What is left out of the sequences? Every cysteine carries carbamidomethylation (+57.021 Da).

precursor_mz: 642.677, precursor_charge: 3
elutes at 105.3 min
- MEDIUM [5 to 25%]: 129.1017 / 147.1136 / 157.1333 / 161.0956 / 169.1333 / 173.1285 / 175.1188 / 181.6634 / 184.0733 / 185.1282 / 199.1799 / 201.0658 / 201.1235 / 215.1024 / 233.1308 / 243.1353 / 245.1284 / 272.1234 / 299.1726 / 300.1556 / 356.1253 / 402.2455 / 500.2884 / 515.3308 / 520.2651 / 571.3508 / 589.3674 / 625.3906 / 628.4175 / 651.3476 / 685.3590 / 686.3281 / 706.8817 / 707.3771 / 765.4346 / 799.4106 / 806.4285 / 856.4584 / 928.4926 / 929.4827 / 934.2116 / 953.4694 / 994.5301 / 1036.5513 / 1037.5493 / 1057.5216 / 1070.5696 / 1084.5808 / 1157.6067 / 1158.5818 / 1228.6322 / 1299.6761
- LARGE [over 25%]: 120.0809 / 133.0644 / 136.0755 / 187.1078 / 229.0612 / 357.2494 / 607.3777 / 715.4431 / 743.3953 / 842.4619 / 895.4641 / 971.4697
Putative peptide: LATPDTSVADLVGDVDPIK (prob. 99%)
Mods: none; Molecular formula: C84H140N20O31; Cleavages seen: 9 of 18; Protein: Possible magnesium chelatase (Rv0958, P71552); Location: 137-155; Species: Mycobacterium tuberculosis; Stretches of unproven order: L1-A2, T3-S7, V8-A9, G13-D14, V15-D16, P17-I18
Peaks accounted for: y1 = 147.1136; y3 = 357.2494; y5 = 571.3508; y7 = 743.3953; y8 = 842.4619; y10 = 1070.5696; b2 = 185.1282; b7 = 686.3281; b10 = 971.4697; y1-H2O = 129.1017; b10-H2O = 953.4694; a2 = 157.1333; int VGD = 272.1234; int ADL = 300.1556

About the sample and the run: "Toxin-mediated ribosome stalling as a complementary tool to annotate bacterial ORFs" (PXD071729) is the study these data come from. This one is from Mycobacterium tuberculosis H37Rv. The digest was prepared with trypsin. MS instrument: Orbitrap Eclipse.